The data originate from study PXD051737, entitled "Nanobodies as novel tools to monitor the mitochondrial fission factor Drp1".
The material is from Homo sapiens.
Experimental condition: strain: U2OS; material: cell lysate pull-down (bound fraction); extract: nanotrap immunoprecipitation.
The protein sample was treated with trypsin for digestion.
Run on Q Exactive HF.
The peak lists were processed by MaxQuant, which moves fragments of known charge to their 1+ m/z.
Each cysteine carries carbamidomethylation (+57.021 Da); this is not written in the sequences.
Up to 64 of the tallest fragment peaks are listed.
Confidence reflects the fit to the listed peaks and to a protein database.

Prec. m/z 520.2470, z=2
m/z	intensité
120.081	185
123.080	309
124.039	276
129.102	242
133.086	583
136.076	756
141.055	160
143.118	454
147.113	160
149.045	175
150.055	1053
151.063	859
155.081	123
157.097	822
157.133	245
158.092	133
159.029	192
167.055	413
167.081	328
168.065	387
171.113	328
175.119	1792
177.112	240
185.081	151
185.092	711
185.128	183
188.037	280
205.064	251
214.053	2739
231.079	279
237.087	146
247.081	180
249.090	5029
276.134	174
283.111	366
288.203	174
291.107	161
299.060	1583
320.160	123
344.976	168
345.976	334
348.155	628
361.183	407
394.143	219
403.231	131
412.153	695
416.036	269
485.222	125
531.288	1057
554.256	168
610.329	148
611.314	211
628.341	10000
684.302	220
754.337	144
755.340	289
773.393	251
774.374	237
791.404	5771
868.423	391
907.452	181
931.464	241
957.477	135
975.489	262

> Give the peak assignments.
y1 (175.12); y3 (361.18); y5 (531.29); y6 (628.34); y7 (791.40); b2 (249.09); b3 (412.15); y1-17 (158.09); y6-18 (610.33); y6-17 (611.31); y7-18 (773.39); y7-17 (774.37); b2-64 (185.09); b2-18 (231.08); b3-64 (348.16); b3-18 (394.14); internal GI-28 (143.12); internal PG (155.08); internal IA-28 (157.13); internal GI (171.11); internal IA (185.13); Imm-Y (136.08)

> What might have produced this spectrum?
TM(+15.99)YPGIADR, 99%

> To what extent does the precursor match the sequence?
Compared with the calculated m/z (520.2475), the error amounts to -0.9 ppm.